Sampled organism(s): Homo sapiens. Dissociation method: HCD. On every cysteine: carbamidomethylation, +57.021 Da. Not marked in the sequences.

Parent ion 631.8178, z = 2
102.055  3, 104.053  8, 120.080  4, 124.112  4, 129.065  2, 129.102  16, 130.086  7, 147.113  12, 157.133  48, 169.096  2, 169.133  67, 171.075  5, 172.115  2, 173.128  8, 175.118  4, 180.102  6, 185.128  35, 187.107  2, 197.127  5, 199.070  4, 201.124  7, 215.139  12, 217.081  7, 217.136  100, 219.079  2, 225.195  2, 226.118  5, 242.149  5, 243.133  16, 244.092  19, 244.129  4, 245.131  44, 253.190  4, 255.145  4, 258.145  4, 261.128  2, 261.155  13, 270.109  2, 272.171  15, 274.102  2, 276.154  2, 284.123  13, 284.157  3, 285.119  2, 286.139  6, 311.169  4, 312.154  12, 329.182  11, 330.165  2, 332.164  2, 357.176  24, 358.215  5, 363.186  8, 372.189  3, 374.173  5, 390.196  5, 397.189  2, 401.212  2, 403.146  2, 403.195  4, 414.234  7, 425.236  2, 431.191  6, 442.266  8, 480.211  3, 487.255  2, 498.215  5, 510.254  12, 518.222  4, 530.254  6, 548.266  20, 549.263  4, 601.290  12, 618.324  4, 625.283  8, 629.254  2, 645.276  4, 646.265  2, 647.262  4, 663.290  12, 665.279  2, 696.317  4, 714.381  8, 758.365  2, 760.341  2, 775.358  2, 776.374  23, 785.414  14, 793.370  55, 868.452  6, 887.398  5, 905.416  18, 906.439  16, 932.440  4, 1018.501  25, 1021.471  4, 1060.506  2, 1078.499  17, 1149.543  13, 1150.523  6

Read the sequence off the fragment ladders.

Converting the precursor at m/z 631.8178 (2+) to neutral mass gives 1261.621 Da.

From the C-terminus, the y series, with water plus one proton (19.018) as its origin:
y1 147.113: +128.095 = K
y2 261.155: +114.042 = N
y3 390.196: +129.041 = E
y5 548.266: +158.070 = a gap that fits A + S, or G + T (order open)
y6 663.290: +115.024 = D
y7 776.374: +113.084 = L/I
y8 905.416: +129.042 = E
y9 1018.501: +113.085 = L/I
y10 1149.543: +131.042 = M
Remainder from the last y ion to MH+: 113.09 = L/I

The b-ion series, read from the N-terminus, with a start of 1.007 (one proton):
b2 245.131: +244.124 = a gap that fits F + P, or L/I + M (order open)
b3 358.215: +113.084 = L/I
b4 487.255: +129.040 = E

Sequence with mass gaps: LMLELD(158.070 Da)ENK. Each L may be isoleucine.

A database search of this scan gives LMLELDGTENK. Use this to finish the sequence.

158.070 = GT (calculated 158.069)
Total: 1261.622 Da calculated, 1261.621 Da from the precursor.

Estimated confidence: 0.99
Fragment ions: a2 217.136 | b2 245.131 | y9 1018.501 | y7 776.374 | y5 548.266 | y8 905.416 | y1-H2O 129.102 | y2 261.155 | y10 1149.543 | y6 663.290 | y1 147.113 | imm(M) 104.053 | y1-NH3 130.086 | int. LDG 286.139 | y5-H2O 530.254 | y8-H2O 887.398 | int. MLE 374.173 | y3 390.196 | b3 358.215 | y2-NH3 244.129 | y6-H2O 645.276 | y3-H2O 372.189 | imm(E) 102.055 | int. DGTE 403.146 | y6-NH3 646.265 | int. DGT 274.102 | y7-H2O 758.365 | b4 487.255